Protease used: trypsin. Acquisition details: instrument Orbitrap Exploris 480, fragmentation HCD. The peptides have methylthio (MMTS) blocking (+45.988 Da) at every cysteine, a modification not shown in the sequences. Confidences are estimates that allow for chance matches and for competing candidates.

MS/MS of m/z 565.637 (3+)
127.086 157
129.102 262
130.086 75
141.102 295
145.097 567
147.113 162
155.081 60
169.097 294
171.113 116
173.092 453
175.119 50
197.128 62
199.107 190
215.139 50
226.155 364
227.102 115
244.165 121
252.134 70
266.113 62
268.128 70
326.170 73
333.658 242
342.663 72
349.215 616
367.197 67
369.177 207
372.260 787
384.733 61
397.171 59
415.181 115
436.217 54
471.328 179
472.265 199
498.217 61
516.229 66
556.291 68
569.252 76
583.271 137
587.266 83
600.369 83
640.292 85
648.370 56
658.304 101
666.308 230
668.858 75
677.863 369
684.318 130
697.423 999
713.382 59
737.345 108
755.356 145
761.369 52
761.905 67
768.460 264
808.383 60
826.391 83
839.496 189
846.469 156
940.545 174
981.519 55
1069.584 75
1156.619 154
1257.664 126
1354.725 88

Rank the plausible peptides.
ATPAPTSETAAPEVPKK
Certainty: 99%

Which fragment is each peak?
129.102 → y1-H2O
130.086 → y1-NH3
141.102 → int PA-CO
145.097 → a2
147.113 → y1
155.081 → b2-H2O
169.097 → int PA
171.113 → int TP-CO
173.092 → b2
197.128 → int VP
199.107 → int TP
226.155 → int PK
227.102 → int PE
252.134 → b3-H2O
326.170 → int PEV
349.215 → y6++
367.197 → int TPAP
369.177 → int AAPE
372.260 → y3
384.733 → y7++
415.181 → int PTSE
471.328 → y4
516.229 → int PTSET
583.271 → int PAPTSE
587.266 → int PTSETA
600.369 → y5
668.858 → y13-H2O++
677.863 → y13++
697.423 → y6
713.382 → y14++
737.345 → b8-H2O
755.356 → b8
761.905 → y15++
768.460 → y7
839.496 → y8
940.545 → y9
1069.584 → y10
1156.619 → y11
1257.664 → y12
1354.725 → y13

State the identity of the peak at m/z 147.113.
The peak at m/z 147.113 is y1: the last residue (K), charge 1+.

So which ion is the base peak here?
The m/z 697.423 peak is y6, meaning the last 6 residues (PEVPKK), charge 1+.

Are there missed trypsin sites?
n = 1; after K16.